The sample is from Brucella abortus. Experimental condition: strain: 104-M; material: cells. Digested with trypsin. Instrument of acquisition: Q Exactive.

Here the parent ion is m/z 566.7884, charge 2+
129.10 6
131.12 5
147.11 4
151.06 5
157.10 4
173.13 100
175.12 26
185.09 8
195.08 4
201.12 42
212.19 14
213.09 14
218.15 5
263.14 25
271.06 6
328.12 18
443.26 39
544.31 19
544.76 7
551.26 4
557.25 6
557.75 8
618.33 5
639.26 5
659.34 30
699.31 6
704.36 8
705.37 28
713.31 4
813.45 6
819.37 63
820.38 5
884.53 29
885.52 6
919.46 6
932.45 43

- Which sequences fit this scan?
  - SILC(+57.02)DTPAGAK (0.99)

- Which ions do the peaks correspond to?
  129.10 = y1-H2O | 147.11 = y1 | 173.13 = a2 | 201.12 = b2 | 218.15 = y2 | 443.26 = y5 | 544.31 = y6 | 659.34 = y7 | 819.37 = y8 | 932.45 = y9

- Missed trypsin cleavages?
  Zero missed sites.

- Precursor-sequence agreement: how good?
  The theoretical m/z is 566.7870, which gives an error of +2.5 ppm.

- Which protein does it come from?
  Invasion associated locus B family protein (BruAb1_0488, Q57EQ1), residues 68 to 78.